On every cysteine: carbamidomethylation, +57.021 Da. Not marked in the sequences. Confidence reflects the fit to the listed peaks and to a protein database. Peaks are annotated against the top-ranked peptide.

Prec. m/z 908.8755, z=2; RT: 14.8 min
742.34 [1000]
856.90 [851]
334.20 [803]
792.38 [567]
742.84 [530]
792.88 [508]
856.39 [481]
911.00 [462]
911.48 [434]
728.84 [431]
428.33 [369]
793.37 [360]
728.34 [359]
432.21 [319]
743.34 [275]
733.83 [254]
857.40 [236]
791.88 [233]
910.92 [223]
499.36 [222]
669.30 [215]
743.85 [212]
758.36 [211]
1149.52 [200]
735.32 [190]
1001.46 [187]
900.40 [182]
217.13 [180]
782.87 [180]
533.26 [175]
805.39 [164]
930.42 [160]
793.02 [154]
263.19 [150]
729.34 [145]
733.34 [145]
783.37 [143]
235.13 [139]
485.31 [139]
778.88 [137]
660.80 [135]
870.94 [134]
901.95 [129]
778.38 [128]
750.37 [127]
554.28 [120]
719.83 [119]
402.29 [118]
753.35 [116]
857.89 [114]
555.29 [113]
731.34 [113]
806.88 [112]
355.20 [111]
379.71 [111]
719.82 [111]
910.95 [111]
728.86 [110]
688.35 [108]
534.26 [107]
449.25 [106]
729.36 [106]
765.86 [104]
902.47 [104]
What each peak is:
235.13: y2
334.20: y3
554.28: y5
669.30: y6
930.42: y8
432.21: b3
533.26: b4
758.36: b6
1001.46: b8
742.34: b12^2
856.39: b14^2
217.13: y2-H2O
Proposed peptides:
1. YMHTPQENFDGYVES [99%]
PTMs: none; Molecular formula: C80H109N19O28S; Precursor error: -2.5 ppm; Protein: Dipeptidyl aminopeptidase B (DAP2, P18962); Position in protein: 720-734; Species: Saccharomyces cerevisiae; Order not shown by the fragments: Y1-H3, P5-Q6, G11-Y12

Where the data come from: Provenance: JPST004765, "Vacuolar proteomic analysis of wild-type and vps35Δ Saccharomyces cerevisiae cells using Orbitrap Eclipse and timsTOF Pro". Organism: Saccharomyces cerevisiae. Label-free proteomics of vacuoles isolated from wild-type and vps35Δ (retromer-deficient) Saccharomyces cerevisiae BY4741 cells harvested at stationary phase. The aim is to identify retromer cargoes that accumulate on vacuoles when retromer fails and that promote vacuolar membrane curvature linked to lipid droplet degradation. Peptides were produced with trypsin as the protease. MS2 resolution: low (0.5 m/z tolerance).